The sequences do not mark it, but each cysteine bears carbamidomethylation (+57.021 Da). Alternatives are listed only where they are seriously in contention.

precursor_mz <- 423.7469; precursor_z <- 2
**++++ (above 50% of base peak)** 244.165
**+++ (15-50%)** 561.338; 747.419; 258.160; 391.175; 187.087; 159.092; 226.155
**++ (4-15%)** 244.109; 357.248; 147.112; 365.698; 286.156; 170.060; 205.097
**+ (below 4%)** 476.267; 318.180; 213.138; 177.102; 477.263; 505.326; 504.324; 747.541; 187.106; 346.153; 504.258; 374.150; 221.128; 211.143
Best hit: VWGFLPK (secure)
Modified residues: none | Formula: C44H63N9O8 | Monoisotopic mass: 845.4800 Da | Precursor error: -0.8 ppm | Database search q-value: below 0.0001 | Residues whose order the peaks leave open: none
Fragment matches:
m/z 147.112: y1
m/z 159.092: imm. W
m/z 177.102: internal GF-CO
m/z 205.097: internal GF
m/z 211.143: internal LP
m/z 226.155: y2-H2O
m/z 244.109: internal WG
m/z 244.165: y2
m/z 258.160: a2
m/z 286.156: b2
m/z 318.180: internal GFL
m/z 357.248: y3
m/z 365.698: y6-NH3^2
m/z 391.175: internal WGF
m/z 504.258: internal WGFL
m/z 504.324: y4
m/z 561.338: y5
m/z 747.419: y6

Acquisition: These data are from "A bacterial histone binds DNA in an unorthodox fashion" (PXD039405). The sample: organism: Bdellovibrio bacteriovorus; material: cells; extract: whole cell extract; method: Q Exactive, HCD, 120 min gradient. Digestion protease: trypsin. Fragmentation was done with HCD.